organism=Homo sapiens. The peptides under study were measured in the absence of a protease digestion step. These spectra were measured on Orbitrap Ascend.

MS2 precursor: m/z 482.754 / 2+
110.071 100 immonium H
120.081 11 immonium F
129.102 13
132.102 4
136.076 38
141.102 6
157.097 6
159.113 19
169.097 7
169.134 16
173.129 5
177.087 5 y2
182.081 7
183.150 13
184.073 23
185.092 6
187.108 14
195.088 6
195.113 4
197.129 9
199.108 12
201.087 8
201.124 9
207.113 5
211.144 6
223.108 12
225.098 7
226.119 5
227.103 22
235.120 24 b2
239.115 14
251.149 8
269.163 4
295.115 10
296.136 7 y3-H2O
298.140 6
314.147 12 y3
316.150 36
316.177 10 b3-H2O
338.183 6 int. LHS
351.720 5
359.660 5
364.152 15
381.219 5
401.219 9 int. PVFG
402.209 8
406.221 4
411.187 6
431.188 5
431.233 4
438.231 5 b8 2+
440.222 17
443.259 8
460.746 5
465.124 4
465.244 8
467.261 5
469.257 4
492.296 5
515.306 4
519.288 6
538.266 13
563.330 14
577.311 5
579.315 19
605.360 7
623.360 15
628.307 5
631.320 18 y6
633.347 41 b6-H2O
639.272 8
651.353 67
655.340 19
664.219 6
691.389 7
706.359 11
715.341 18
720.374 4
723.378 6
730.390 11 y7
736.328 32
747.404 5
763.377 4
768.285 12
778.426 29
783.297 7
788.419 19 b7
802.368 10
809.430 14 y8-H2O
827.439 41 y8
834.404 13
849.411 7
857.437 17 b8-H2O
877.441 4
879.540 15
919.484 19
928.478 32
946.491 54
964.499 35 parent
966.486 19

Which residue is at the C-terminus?
Residue: alanine (A).

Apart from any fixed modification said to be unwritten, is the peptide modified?
No reportable modification.

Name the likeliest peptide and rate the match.
HPVFGLHSA, very strong

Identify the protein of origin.
Bromodomain adjacent to zinc finger domain protein 2B (BAZ2B, Q9UIF8), residues 74 to 82.